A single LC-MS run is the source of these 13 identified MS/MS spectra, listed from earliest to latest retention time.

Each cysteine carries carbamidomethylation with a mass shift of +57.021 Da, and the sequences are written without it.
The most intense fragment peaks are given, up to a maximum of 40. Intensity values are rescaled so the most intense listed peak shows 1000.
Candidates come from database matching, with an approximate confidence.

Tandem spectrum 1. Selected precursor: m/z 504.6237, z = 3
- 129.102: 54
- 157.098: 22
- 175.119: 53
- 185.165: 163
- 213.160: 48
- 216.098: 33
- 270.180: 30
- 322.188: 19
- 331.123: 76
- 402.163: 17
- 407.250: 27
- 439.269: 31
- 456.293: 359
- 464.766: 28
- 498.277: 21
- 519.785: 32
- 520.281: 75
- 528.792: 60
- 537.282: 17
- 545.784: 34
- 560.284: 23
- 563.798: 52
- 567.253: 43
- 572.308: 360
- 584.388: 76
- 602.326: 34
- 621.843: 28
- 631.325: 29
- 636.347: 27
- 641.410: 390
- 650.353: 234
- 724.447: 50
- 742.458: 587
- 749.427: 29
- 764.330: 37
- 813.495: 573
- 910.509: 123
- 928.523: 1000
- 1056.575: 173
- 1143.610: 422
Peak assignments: {"y1+ +R": 175.12, "y4+ +PAL": 456.29, "y5+ +K": 584.39, "y6+ +G": 641.41, "y7+ +T": 742.46, "y8+ +A": 813.50, "y8++": 407.25, "y9+ +D": 928.52, "y9++": 464.77, "y11+ +SQ": 1143.61, "y11++": 572.31, "y12++ +V": 621.84, "y13++ +G": 650.35, "b2+ +VI": 213.16, "b3+ +G": 270.18, "b11+": 1056.58, "b11++": 528.79, "y4-NH3+": 439.27, "y7-H2O+": 724.45, "y9-H2O+": 910.51, "y11-NH3++": 563.80, "b11-H2O++": 519.79, "a2+": 185.17, "GV-CO internal": 129.10, "GV internal": 157.10, "SQ internal": 216.10, "SQD internal": 331.12, "SQDA internal": 402.16}
Proposed sequence: VIGVSQDATGKPALR
Confidence in the match: 99%
Modifications: none | Monoisotopic mass: 1510.8467 Da | Explained intensity: 93% | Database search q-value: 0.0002 | Residues whose order the peaks leave open: V1-I2, S5-Q6, P12-L14

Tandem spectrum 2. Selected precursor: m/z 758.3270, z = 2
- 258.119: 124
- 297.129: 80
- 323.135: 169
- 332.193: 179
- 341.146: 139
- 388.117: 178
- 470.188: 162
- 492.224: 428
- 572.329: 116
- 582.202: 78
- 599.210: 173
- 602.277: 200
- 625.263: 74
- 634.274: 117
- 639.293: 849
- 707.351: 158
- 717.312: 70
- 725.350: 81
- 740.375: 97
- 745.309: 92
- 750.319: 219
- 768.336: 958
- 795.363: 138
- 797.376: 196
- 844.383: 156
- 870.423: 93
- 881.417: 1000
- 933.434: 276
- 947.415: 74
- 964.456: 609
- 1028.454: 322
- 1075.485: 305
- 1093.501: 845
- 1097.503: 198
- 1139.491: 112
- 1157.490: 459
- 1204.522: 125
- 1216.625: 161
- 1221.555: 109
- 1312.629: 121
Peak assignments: {"y3+ +GQK": 332.19, "y4+ +C": 492.22, "y5+ +F": 639.29, "y6+ +E": 768.34, "y7+ +L": 881.42, "y8+ +M[Oxidation]": 1028.45, "y9+ +E": 1157.49, "y6-H2O+": 750.32, "y8-CH4SO+": 964.46, "y9-CH4SO+": 1093.50, "y9-H2O+": 1139.49, "y10-CH4SO+": 1221.56, "y10-H2O++": 634.27, "b3-H2O+": 341.15, "b4-H2O+": 470.19}
Proposed sequence: ETQEM[Oxidation]LEFCGQK
Confidence in the match: 99%
Modifications: oxidation on M5 | Monoisotopic mass: 1514.6381 Da | Explained intensity: 65% | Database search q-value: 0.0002 | Residues whose order the peaks leave open: E1-Q3, G10-K12

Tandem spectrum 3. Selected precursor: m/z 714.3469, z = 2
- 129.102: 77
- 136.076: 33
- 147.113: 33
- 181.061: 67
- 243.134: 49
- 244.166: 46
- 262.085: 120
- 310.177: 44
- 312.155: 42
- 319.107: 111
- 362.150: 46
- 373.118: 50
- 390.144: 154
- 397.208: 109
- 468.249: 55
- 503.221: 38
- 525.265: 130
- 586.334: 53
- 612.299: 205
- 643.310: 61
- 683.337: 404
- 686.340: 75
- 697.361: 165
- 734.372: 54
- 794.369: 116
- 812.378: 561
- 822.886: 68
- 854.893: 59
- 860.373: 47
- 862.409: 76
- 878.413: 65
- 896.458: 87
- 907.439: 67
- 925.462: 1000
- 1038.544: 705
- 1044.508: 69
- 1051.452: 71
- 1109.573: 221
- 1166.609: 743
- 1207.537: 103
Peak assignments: {"y1+ +K": 147.11, "y2+ +Y": 310.18, "y3+ +S": 397.21, "y4+ +A": 468.25, "y5+ +G": 525.27, "y6+ +S": 612.30, "y7+ +A": 683.34, "y8+ +E": 812.38, "y9+ +L": 925.46, "y10+ +I": 1038.54, "y11+ +A": 1109.57, "y12+ +G": 1166.61, "b2+ +NM[Oxidation]": 262.09, "b3+ +G": 319.11, "b4+ +A": 390.14, "y1-H2O+": 129.10, "y8-H2O+": 794.37, "b4-NH3+": 373.12, "a4+": 362.15, "LE internal": 243.13, "immonium Y": 136.08}
Proposed sequence: NM[Oxidation]GAILEASGASYK
Confidence in the match: 99%
Modifications: oxidation on M2 | Monoisotopic mass: 1426.6762 Da | Explained intensity: 79% | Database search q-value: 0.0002 | Residues whose order the peaks leave open: N1-M2

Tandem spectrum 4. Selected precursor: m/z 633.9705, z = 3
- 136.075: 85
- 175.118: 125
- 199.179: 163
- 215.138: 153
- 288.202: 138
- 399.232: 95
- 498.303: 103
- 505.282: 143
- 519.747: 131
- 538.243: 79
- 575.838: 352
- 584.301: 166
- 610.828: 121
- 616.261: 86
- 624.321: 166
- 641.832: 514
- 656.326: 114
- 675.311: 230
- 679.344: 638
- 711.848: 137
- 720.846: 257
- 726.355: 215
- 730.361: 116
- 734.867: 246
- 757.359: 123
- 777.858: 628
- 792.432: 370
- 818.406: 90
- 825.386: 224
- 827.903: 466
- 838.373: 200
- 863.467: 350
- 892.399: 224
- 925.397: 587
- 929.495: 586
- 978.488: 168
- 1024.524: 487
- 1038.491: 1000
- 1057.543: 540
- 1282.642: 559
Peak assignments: {"y1+ +R": 175.12, "y6+": 679.34, "y7+ +I": 792.43, "y8+ +H": 929.50, "y9+ +Q": 1057.54, "y11+ +PQ": 1282.64, "y11++": 641.83, "y12++ +W": 734.87, "y10-H2O++": 584.30, "y12-NH3++": 726.36}
Proposed sequence: TSAGDWPQQHISGVFNR
Confidence in the match: 90%
Modifications: none | Monoisotopic mass: 1898.9024 Da | Explained intensity: 35% | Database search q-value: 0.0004 | Residues whose order the peaks leave open: T1-D5, P7-Q8, S12-N16

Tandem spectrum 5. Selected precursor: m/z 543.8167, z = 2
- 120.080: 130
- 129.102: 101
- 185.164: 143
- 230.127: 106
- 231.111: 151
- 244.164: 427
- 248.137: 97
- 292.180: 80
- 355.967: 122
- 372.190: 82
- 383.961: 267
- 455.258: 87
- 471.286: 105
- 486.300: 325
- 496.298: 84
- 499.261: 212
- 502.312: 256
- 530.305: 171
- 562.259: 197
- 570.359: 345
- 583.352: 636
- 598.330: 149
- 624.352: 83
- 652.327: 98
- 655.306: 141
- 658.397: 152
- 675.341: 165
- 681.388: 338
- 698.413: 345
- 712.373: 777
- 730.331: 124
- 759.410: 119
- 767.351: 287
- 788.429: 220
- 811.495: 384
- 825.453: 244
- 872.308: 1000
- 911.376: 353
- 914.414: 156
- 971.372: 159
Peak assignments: {"y2+ +PK": 244.16, "y4+ +NL": 471.29, "y5+ +V": 570.36, "y6+ +Q": 698.41, "y7+ +L": 811.50, "y1-H2O+": 129.10, "y6-NH3+": 681.39, "b3-NH3+": 372.19, "b4-H2O+": 499.26, "b5-H2O+": 598.33, "b6-H2O+": 712.37, "b7-H2O+": 825.45, "a2+": 248.14, "LQVN internal": 455.26, "immonium F": 120.08}
Proposed sequence: QFLQVNLPK
Confidence in the match: 99%
Modifications: none | Monoisotopic mass: 1085.6233 Da | Explained intensity: 41% | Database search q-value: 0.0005 | Residues whose order the peaks leave open: Q1-F2, N6-L7, P8-K9

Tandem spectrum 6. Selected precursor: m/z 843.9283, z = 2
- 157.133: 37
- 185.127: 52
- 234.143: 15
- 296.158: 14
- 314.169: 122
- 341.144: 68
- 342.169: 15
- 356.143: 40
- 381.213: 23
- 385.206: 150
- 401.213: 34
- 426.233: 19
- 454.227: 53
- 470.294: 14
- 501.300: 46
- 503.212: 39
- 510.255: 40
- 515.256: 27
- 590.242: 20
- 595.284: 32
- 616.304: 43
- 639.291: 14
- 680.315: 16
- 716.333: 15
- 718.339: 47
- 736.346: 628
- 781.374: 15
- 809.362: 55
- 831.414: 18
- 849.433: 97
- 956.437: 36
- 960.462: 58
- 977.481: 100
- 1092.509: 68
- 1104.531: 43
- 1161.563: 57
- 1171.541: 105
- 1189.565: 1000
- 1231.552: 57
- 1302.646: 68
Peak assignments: {"y2+ +SK": 234.14, "y3+ +F": 381.21, "y4+ +E": 510.26, "y5+ +E": 639.29, "y6+ +P": 736.35, "y7+ +L": 849.43, "y8+ +Q": 977.48, "y9+ +D": 1092.51, "y10+ +P": 1189.57, "y10++": 595.28, "y11+ +L": 1302.65, "b2+ +AI": 185.13, "b3+ +E": 314.17, "b4+ +A": 385.21, "y6-H2O+": 718.34, "y7-H2O+": 831.41, "y8-NH3+": 960.46, "y10-H2O+": 1171.54, "b3-H2O+": 296.16, "a2+": 157.13, "PDQ internal": 341.14, "PEE internal": 356.14, "LPDQ internal": 454.23, "PEEF internal": 503.21, "PEEFS internal": 590.24}
Proposed sequence: AIEALPDQLPEEFSK
Confidence in the match: 99%
Modifications: none | Monoisotopic mass: 1685.8512 Da | Explained intensity: 86% | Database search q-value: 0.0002 | Residues whose order the peaks leave open: A1-I2, S14-K15

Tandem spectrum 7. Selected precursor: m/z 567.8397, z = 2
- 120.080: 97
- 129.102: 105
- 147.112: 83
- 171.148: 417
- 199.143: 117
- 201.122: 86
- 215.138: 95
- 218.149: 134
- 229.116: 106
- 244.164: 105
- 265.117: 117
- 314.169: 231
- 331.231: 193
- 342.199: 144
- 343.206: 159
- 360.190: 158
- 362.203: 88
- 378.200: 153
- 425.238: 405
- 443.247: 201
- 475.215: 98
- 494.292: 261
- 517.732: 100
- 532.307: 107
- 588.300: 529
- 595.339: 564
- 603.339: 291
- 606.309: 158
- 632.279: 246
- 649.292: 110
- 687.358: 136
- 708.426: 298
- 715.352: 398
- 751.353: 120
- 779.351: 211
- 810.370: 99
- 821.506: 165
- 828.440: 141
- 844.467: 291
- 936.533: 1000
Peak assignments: {"y1+ +K": 147.11, "y2+ +A": 218.15, "y3+ +I": 331.23, "y4+ +Y": 494.29, "y5+ +T": 595.34, "y6+ +I": 708.43, "y7+ +L": 821.51, "y8+ +D": 936.53, "b2+ +VV": 199.14, "b3+ +D": 314.17, "y1-H2O+": 129.10, "y2-NH3+": 201.12, "a2+": 171.15, "IT internal": 215.14, "DL internal": 229.12, "TY internal": 265.12, "DLI internal": 342.20, "ITY-H2O internal": 360.19, "ITY internal": 378.20, "DLIT internal": 443.25}
Proposed sequence: VVDLITYIAK
Confidence in the match: 99%
Modifications: none | Monoisotopic mass: 1133.6696 Da | Explained intensity: 54% | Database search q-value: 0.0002 | Residues whose order the peaks leave open: none

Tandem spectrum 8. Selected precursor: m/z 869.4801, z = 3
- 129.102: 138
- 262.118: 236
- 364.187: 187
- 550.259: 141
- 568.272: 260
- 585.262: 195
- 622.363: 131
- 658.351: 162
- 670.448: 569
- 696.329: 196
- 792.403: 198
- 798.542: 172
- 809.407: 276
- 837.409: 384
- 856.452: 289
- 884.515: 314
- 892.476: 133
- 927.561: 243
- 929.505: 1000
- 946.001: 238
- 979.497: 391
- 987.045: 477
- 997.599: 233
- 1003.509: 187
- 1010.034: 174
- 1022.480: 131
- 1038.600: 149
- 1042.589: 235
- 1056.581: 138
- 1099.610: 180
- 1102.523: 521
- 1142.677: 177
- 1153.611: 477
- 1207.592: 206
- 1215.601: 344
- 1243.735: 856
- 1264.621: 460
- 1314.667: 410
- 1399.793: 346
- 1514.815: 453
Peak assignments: {"y6+": 670.45, "y7+ +K": 798.54, "y10+ +SQE": 1142.68, "y11+ +T": 1243.74, "y11++": 622.36, "y13+ +GV": 1399.79, "y14+ +D": 1514.82, "y18++": 987.05, "y20++ +PK": 1099.61, "b2+ +FN": 262.12, "b8+": 979.50, "b10+ +LD": 1207.59, "b11+ +G": 1264.62, "y1-H2O+": 129.10, "y9-NH3+": 1038.60, "y17-H2O++": 929.51, "y19-NH3++": 1042.59}
Proposed sequence: FNFPKPTFLDGVTSQEKPLLSLK
Confidence in the match: 99%
Modifications: none | Monoisotopic mass: 2605.4156 Da | Explained intensity: 51% | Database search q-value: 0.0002 | Residues whose order the peaks leave open: F1-N2, P4-K5, P6-F8, S14-E16, P18-K23

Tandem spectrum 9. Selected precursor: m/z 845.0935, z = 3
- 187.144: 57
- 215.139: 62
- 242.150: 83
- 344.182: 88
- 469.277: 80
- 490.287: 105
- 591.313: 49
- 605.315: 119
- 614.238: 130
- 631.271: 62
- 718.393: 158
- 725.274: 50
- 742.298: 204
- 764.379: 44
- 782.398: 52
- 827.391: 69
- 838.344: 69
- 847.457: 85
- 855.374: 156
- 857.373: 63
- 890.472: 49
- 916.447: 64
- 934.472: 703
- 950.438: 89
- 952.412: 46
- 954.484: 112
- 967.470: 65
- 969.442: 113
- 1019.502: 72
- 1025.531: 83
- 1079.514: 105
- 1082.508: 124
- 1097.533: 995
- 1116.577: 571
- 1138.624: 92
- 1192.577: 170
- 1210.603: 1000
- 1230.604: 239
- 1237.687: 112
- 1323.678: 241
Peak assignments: {"y4+": 490.29, "y5+ +D": 605.32, "y6+ +L": 718.39, "y8+ +SE": 934.47, "y9+ +Y": 1097.53, "y10+ +L": 1210.60, "b3+ +AAV": 242.15, "b5+ +LN": 469.28, "b8+ +PSE": 782.40, "b10+ +AN": 967.47, "b11+ +D": 1082.51, "y8-H2O+": 916.45, "y9-H2O+": 1079.51, "b8-H2O+": 764.38, "b12-H2O+": 1192.58, "TL-CO internal": 187.14, "TL internal": 215.14, "TLE internal": 344.18, "PSEAND internal": 614.24}
Proposed sequence: AAVLNPSEANDQILYSELDTLEK
Confidence in the match: 99%
Modifications: none | Monoisotopic mass: 2532.2595 Da | Explained intensity: 62% | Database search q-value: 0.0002 | Residues whose order the peaks leave open: A1-V3, L4-N5, P6-E8, A9-N10, Q12-I13, S16-E17, T20-K23

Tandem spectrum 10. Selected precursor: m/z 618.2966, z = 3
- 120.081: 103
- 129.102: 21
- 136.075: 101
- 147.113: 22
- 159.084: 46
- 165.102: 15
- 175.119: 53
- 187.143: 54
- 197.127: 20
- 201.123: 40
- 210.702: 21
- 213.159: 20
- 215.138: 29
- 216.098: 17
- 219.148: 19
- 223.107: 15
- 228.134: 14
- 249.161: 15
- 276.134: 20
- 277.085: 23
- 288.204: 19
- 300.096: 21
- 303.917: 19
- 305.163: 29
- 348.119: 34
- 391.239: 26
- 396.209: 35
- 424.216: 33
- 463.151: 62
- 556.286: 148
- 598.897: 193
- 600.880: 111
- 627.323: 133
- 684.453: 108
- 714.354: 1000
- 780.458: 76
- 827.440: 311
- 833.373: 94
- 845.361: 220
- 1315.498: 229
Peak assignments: {"y1+ +R": 175.12, "y4+ +SFF": 556.29, "y5+ +A": 627.32, "y6+ +S": 714.35, "y7+ +L": 827.44, "b2+ +TL": 215.14, "y2-NH3+": 305.16, "b2-H2O+": 197.13, "b8-H2O+": 845.36, "a2+": 187.14, "LS internal": 201.12, "LV internal": 213.16, "M[Oxidation]E internal": 277.09, "M[Oxidation]EA internal": 348.12, "DM[Oxidation]EA internal": 463.15, "immonium F": 120.08, "immonium Y": 136.08}
Proposed sequence: TLVDM[Oxidation]EASYLSASFFR
Confidence in the match: 90%
Modifications: oxidation on M5 | Monoisotopic mass: 1851.8713 Da | Explained intensity: 67% | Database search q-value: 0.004 | Residues whose order the peaks leave open: T1-L2, V3-Y9, S13-F15

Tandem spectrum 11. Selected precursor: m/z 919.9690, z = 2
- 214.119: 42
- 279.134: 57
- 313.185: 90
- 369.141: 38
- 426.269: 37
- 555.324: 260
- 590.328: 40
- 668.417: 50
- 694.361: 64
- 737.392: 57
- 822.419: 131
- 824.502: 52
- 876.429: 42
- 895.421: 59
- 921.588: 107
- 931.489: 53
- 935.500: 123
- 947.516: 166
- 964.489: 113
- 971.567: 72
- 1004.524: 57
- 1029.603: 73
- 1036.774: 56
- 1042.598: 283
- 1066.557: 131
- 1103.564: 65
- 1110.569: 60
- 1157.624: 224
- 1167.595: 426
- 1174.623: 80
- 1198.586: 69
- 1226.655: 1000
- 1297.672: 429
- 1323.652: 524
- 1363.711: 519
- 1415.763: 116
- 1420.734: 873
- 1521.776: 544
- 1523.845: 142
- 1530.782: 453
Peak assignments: {"y5+": 694.36, "y6+ +Q": 822.42, "y7+ +L": 935.50, "y8+ +M": 1066.56, "y9+ +T": 1167.60, "y11+ +PV": 1363.71, "y12+ +G": 1420.73, "y13+ +T": 1521.78}
Proposed sequence: GM[Oxidation]LTGPVTMLQWSFVR
Confidence in the match: 99%
Modifications: oxidation on M2 | Monoisotopic mass: 1837.9219 Da | Explained intensity: 36% | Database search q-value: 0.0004 | Residues whose order the peaks leave open: G1-L3, P6-V7, W12-R16

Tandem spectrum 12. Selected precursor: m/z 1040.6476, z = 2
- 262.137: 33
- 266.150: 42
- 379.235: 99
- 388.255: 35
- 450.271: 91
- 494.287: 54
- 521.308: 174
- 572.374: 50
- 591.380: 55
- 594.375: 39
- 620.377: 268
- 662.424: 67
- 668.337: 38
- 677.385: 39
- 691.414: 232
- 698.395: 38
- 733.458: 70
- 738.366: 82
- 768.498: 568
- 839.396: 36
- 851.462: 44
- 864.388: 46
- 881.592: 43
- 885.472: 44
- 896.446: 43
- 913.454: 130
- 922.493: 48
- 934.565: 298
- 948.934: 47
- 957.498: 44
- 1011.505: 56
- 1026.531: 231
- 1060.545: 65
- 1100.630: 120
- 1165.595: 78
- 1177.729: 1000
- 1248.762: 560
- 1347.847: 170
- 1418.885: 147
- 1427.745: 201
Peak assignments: {"y4+": 388.26, "y6+ +AL": 572.37, "y8+ +PV": 768.50, "y9+ +I": 881.59, "y12+ +PQA": 1177.73, "y13+ +A": 1248.76, "y14+ +V": 1347.85, "y15+ +A": 1418.89, "y20++": 934.57, "b6+": 591.38, "b7+ +A": 662.42, "b8+ +A": 733.46, "PPA internal": 266.15, "LPPA internal": 379.24, "PPALA internal": 450.27, "PPALAA internal": 521.31}
Proposed sequence: VLPPALAAVAPQAIPVALAGLK
Confidence in the match: 90%
Modifications: none | Monoisotopic mass: 2079.2820 Da | Explained intensity: 63% | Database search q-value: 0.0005 | Residues whose order the peaks leave open: V1-L2, P3-L6, P11-A13, P15-V16, A17-L18, A19-K22

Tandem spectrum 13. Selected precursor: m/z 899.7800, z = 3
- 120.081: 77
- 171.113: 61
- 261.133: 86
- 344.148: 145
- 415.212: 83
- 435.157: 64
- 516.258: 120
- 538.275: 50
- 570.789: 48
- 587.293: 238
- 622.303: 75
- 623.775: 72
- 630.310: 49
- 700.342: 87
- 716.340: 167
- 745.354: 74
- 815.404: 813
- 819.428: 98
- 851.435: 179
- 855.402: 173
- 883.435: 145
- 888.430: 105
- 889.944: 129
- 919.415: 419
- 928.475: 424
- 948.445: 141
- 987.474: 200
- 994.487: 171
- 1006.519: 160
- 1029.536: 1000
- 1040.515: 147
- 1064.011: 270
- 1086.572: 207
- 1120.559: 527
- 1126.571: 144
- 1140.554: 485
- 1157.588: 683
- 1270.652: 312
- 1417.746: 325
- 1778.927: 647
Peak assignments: {"y3+ +HMK": 415.21, "y4+ +T": 516.26, "y5+ +A": 587.29, "y6+ +E": 716.34, "y7+ +V": 815.40, "y8+ +I": 928.48, "y9+ +T": 1029.54, "y10+ +Q": 1157.59, "y12+ +FL": 1417.75, "y15+ +PYT": 1778.93, "y15++": 889.94, "b2+ +VA": 171.11, "b9+": 919.42, "y10-NH3+": 1140.55, "y10-NH3++": 570.79, "immonium F": 120.08}
Proposed sequence: VAVNTAM[Oxidation]TDPYTFLQTIVEATHMK
Confidence in the match: 90%
Modifications: oxidation on M7 | Monoisotopic mass: 2696.3190 Da | Explained intensity: 61% | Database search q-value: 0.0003 | Residues whose order the peaks leave open: V1-A2, V3-D9, P10-T12, F13-L14, H22-K24

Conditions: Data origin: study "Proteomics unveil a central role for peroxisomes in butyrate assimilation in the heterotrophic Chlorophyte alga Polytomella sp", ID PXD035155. Source species: Polytomella sp. SAG 198.80. Total cell proteins stacked in 12% SDS-PAGE, in-gel trypsin digestion; nanoLC-MS/MS on Ultimate 3000 RSLCnano with C18 column (80 min gradient) and Q Exactive HF; label-free MS1 quantification. Sample conditions: strain: SAG 198.80; material: cells; medium: HAP medium with acetate (1 gC/L); time: exponential growth phase. Proteolysis was carried out with trypsin. Instrument = Q Exactive HF.